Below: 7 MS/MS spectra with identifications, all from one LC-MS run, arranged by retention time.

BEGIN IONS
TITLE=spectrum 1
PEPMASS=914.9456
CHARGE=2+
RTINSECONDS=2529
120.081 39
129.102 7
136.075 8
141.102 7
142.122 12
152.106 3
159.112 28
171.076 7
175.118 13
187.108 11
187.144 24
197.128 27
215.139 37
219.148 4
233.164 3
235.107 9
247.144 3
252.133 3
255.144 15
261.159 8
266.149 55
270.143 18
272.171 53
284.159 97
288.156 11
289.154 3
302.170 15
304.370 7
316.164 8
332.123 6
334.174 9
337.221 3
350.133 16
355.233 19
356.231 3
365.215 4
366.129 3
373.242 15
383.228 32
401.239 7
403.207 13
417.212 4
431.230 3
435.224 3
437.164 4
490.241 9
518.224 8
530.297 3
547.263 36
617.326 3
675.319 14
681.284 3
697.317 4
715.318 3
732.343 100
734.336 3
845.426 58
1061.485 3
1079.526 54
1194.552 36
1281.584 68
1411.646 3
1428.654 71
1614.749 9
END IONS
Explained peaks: y7 at 732.343, b3-H2O at 284.159, y13 at 1428.654, y12 at 1281.584, y8 at 845.426, y10 at 1079.526, y2 at 272.171, immonium F at 120.081, b2 at 215.139, y5 at 547.263, y11 at 1194.552, b4-H2O at 383.228, SV-CO internal at 159.112, b2-H2O at 197.128, a2 at 187.144, TSV-H2O internal at 270.143, FSD internal at 350.133, y2-NH3 at 255.144, a4 at 373.242, b3 at 302.170, y6 at 675.319, y3 at 403.207, y1 at 175.118, TSV internal at 288.156, SV internal at 187.108, y4 at 490.241, SVF internal at 334.174, FS internal at 235.107, y15 at 1614.749, immonium Y at 136.075, SVF-H2O internal at 316.164, b4 at 401.239, FSD-H2O internal at 332.123, VF-CO internal at 219.148, SDYA internal at 437.164, VF internal at 247.144, y7-NH3 at 715.318, TSVF internal at 435.224, SDY internal at 366.129, b5-H2O at 530.297, b6-H2O at 617.326
Best candidate: LTSVFSDYALGQGSMPR (confidence 0.99)

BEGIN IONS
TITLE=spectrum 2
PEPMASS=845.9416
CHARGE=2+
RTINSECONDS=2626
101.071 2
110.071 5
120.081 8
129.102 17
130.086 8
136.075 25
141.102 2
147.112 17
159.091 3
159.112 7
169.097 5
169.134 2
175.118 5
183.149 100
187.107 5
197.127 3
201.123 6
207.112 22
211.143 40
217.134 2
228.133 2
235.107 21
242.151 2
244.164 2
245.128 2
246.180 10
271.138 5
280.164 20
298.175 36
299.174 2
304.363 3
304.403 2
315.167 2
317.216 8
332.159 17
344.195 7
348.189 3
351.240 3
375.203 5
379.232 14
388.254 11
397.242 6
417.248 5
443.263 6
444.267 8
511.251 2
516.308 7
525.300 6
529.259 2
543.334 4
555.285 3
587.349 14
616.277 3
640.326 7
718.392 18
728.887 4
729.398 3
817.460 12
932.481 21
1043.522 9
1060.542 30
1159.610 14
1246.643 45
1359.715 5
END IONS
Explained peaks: PI-CO internal at 183.149, y12 at 1246.643, PI internal at 211.143, PIS internal at 298.175, y10 at 1060.542, immonium Y at 136.075, a2 at 207.112, y9 at 932.481, b2 at 235.107, PIS-H2O internal at 280.164, y7 at 718.392, y1 at 147.112, b3 at 332.159, y1-H2O at 129.102, y11 at 1159.610, y6 at 587.349, y8 at 817.460, y4 at 388.254, y2 at 246.180, y10-NH3 at 1043.522, y3 at 317.216, y1-NH3 at 130.086, SV-CO internal at 159.112, y5 at 516.308, PISVQD internal at 640.326, PISV internal at 397.242, IS internal at 201.123, PISVQ internal at 525.300, AP internal at 169.097, y13 at 1359.715, AQA internal at 271.138, SV internal at 187.107, y14²⁺ at 728.887, SVQ internal at 315.167, immonium Q at 101.071, VQ internal at 228.133, AP-CO internal at 141.102, AAV internal at 242.151
Best candidate: YAPISVQDVMAQAAVK (confidence 0.99)

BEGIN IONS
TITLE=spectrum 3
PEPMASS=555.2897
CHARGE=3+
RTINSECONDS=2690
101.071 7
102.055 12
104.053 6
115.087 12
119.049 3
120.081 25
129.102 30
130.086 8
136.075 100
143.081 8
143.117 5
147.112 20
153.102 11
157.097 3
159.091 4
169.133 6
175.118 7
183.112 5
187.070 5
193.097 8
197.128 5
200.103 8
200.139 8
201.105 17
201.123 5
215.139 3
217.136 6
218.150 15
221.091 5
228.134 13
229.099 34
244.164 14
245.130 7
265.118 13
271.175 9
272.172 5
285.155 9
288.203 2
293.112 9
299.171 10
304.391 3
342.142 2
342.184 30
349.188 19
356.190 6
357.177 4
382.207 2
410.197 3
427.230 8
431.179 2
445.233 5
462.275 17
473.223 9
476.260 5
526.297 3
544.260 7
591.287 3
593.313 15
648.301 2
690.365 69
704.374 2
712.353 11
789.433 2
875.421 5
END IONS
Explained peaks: immonium Y at 136.075, y6 at 690.365, PM internal at 229.099, PML internal at 342.184, y1-H2O at 129.102, y1 at 147.112, y3 at 349.188, y4 at 462.275, PM-CO internal at 201.105, y2 at 218.150, y5 at 593.313, VQ internal at 228.134, immonium E at 102.055, a2 at 115.087, b8 at 712.353, b4 at 299.171, a4 at 271.175, GVQ internal at 285.155, PMLM internal at 473.223, b3 at 200.103, y2-H2O at 200.139, y1-NH3 at 130.086, b5 at 427.230, b2 at 143.081, GY-CO internal at 193.097, ML internal at 245.130, immonium Q at 101.071, PMLMA internal at 544.260, immonium M at 104.053, VP-CO internal at 169.133, AGVQ internal at 356.190, ML-CO internal at 217.136, b9 at 875.421, VP internal at 197.128, y2-NH3 at 201.123, EG internal at 187.070, GY internal at 221.091, QVE internal at 357.177, GV internal at 157.097, b6 at 526.297, b5-NH3 at 410.197, y7 at 789.433
Best candidate: AAGVQVEGYVPMLMAK (confidence 0.99)

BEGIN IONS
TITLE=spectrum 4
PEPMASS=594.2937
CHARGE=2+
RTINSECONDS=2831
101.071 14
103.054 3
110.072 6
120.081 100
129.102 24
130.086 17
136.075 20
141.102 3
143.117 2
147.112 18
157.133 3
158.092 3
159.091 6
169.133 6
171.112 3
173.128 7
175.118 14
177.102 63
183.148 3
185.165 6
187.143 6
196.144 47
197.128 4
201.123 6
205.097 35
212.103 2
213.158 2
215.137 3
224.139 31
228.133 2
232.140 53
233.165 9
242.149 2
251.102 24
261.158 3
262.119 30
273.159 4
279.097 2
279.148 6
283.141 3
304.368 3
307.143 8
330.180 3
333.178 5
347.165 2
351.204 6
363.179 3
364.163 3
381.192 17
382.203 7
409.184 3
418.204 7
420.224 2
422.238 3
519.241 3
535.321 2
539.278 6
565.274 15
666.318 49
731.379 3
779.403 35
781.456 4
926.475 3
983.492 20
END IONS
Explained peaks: immonium F at 120.081, a2 at 177.102, y2 at 232.140, y6 at 666.318, y7 at 779.403, b2 at 205.097, b3 at 262.119, y9 at 983.492, a4 at 381.192, y5 at 565.274, y1 at 175.118, FI-CO internal at 233.165, y4 at 418.204, IT-CO internal at 187.143, IT-H2O internal at 197.128, b4 at 409.184, y1-NH3 at 158.092, IT internal at 215.137, FI internal at 261.158, y8 at 926.475, y5²⁺ at 283.141, y3 at 347.165
Best candidate: GFGFITFADGR (confidence 0.99)

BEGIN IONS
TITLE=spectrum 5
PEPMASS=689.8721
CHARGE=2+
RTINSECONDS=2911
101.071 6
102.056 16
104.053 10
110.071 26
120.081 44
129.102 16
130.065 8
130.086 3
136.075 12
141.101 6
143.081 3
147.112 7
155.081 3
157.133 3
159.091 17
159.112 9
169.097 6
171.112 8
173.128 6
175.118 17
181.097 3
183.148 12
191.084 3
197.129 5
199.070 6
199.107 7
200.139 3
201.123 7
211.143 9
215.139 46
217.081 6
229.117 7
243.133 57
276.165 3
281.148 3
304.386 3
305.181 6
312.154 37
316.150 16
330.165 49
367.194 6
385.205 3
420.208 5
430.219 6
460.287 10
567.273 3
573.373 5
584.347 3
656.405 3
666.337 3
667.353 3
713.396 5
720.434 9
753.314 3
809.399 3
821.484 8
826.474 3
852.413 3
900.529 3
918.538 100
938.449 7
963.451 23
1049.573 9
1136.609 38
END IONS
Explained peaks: y8 at 918.538, b2 at 243.133, b3 at 330.165, a2 at 215.139, immonium F at 120.081, y10 at 1136.609, b3-H2O at 312.154, y1 at 175.118, immonium E at 102.056, y4 at 460.287, immonium M at 104.053, y6 at 720.434, y9 at 1049.573, y7 at 821.484, PT-CO internal at 171.112, PT internal at 199.107, ES internal at 217.081, ES-H2O internal at 199.070, y5 at 573.373, PT-H2O internal at 181.097, y2 at 276.165, y8-H2O at 900.529
Best candidate: LESMPTFLALTR (confidence 0.99)

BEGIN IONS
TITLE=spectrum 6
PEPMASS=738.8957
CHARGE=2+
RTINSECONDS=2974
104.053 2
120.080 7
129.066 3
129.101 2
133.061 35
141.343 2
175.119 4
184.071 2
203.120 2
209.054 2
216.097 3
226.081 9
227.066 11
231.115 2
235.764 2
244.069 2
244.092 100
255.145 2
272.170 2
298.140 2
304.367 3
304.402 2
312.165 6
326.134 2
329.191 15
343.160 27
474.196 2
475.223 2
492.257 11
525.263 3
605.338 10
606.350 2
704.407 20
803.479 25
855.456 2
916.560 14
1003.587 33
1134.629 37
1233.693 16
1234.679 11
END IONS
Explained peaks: b2 at 244.092, y10 at 1134.629, y9 at 1003.587, b3 at 343.160, y7 at 803.479, y6 at 704.407, y11 at 1233.693, y3 at 329.191, y8 at 916.560, y4 at 492.257, b2-NH3 at 227.066, y5 at 605.338, b2-H2O at 226.081, y3-NH3 at 312.165, y1 at 175.119, a2 at 216.097, immonium M at 104.053, VM-CO internal at 203.120, VM internal at 231.115, y4-NH3 at 475.223, y2-NH3 at 255.145, b3-NH3 at 326.134, b4 at 474.196, y2 at 272.170
Best candidate: DQVMSLVVLYGPR (confidence 0.99)

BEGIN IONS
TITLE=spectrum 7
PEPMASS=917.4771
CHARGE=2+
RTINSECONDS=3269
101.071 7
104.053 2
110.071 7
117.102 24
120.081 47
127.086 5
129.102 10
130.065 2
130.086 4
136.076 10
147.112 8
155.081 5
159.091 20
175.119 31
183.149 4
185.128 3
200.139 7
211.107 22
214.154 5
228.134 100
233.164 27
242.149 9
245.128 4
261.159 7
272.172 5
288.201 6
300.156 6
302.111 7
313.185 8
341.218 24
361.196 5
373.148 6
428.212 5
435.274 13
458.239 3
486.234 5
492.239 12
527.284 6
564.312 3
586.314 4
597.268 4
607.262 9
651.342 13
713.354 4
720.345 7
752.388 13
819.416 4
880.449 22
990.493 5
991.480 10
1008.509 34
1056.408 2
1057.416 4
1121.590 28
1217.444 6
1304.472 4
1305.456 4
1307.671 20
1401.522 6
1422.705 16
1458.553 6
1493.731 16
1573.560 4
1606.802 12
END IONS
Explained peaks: b2 at 228.134, immonium F at 120.081, y8 at 1008.509, y1 at 175.119, y9 at 1121.590, FI-CO internal at 233.164, b3 at 341.218, b2-NH3 at 211.107, y7 at 880.449, y10 at 1307.671, immonium W at 159.091, y11 at 1422.705, y12 at 1493.731, y5 at 651.342, y3 at 435.274, y6 at 752.388, y13 at 1606.802, y8-NH3 at 991.480, QL internal at 242.149, QLA internal at 313.185, a2 at 200.139, DW internal at 302.111, FI internal at 261.159, immonium Q at 101.071, LAD internal at 300.156, ADW internal at 373.148, b5 at 527.284, y2 at 288.201, LADW internal at 486.234, y8-H2O at 990.493, QLAD internal at 428.212, QL-CO internal at 214.154, b6 at 713.354, y4 at 564.312, LA internal at 185.128
Best candidate: VQLADWLQQTSEFIR (confidence 0.99)

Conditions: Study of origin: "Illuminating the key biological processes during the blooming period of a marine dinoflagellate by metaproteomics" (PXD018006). The origin of the sample is Prorocentrum donghaiense. Sample details: material: cells (field phytoplankton); setting: coastal sea, dinoflagellate bloom area; extract: tryptic peptides, high-pH reversed-phase fraction. Proteolysis: trypsin. These are HCD spectra acquired on Q Exactive HF.